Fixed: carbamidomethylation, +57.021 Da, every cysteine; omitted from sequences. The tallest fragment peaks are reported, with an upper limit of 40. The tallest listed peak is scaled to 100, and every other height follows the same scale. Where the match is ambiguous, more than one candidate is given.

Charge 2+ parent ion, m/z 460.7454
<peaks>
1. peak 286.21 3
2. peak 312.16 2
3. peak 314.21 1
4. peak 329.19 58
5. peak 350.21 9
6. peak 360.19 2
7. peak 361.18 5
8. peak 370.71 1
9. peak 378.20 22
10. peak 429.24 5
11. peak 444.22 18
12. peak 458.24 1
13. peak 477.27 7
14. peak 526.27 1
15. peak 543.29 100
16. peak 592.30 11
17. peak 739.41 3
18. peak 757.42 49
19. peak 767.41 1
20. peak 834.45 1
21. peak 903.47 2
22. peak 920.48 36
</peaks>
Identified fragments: 329.19 (y3+ +PGR) | 444.22 (y4+ +D) | 543.29 (y5+ +V) | 757.42 (y6+ +K(hib)) | 378.20 (b2+ +YK(hib)) | 477.27 (b3+ +V) | 592.30 (b4+ +D) | 312.16 (y3-NH3+) | 739.41 (y6-H2O+) | 360.19 (b2-H2O+) | 361.18 (b2-NH3+) | 350.21 (a2+) | 920.48 (precursor+) | 286.21 (int. K(hib)V-CO) | 314.21 (int. K(hib)V) | 429.24 (int. K(hib)VD)
Leading candidate: YK(hib)VDPGR [90%]
Formula: C41H65N11O13; Theoretical neutral mass: 919.4763 Da; Precursor error: -0.1 ppm; Bonds covered: 4 of 6; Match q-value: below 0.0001; Source protein: Neutral cholesterol ester hydrolase 1 (Nceh1, Q8BLF1); Location: 178-184; Order taken from the database: P5-R7

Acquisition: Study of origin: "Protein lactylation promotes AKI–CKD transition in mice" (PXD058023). The specimen is from Mus musculus. Experimental condition: material: kidney. Protease: trypsin. Instrument of acquisition: timsTOF Pro. Multiply charged fragments may be listed at their singly charged m/z, since the data were charge-deconvoluted.